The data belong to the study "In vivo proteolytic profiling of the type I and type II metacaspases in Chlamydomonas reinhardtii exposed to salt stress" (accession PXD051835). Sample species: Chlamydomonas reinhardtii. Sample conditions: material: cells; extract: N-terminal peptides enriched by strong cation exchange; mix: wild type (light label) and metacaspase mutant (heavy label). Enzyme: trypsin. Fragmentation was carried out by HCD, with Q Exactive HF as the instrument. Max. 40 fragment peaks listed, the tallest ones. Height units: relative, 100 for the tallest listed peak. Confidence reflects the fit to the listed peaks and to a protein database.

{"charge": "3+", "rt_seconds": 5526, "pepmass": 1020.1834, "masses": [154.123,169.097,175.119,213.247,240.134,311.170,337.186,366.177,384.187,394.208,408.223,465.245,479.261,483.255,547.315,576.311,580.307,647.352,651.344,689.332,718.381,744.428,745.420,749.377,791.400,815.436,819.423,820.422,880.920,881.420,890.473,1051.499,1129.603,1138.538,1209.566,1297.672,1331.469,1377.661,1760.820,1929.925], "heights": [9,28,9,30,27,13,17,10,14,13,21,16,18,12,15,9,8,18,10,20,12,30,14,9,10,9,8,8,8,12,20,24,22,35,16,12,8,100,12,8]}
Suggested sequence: TAPAAAPAPAAPAAPAPASQPAASGSSASDALSTR selected as M+1 - 0.90
Chemical formula: C129H209N39O47
Monoisotopic mass: 3056.5163 Da
Share of listed intensity explained: 76%
Source protein: J domain-containing protein (CHLRE_02g108800v5, A0A2K3E2U9)
Protein positions: 500-534
Protein's organism: Chlamydomonas reinhardtii
Stretches of unproven order: T1-A6, P9-A10, P12-A14, P15-A16, P17-Q20, P21-A22, G25-S27, S29-D30, A31-T34
Interpreted peaks: 169.097 is internal-AP | 175.119 is y_1 | 240.134 is internal-APA | 311.170 is internal-APAA | 337.186 is internal-APAP | 384.187 is internal-PASQ | 394.208 is b_5-H2O | 408.223 is internal-PAAAP | 465.245 is b_6-H2O | 479.261 is internal-PAAAPA | 483.255 is b_6 | 547.315 is y_5 | 580.307 is b_7 | 651.344 is b_8 | 689.332 is y_15++ | 749.377 is y_7 | 819.423 is b_10 | 820.422 is y_8 | 880.920 is y_19++ | 881.420 is y_19++ isotope | 890.473 is b_11 | 1051.499 is y_11 | 1129.603 is b_14 | 1138.538 is y_12 | 1209.566 is y_13 | 1297.672 is b_16 | 1377.661 is y_15 | 1760.820 is y_19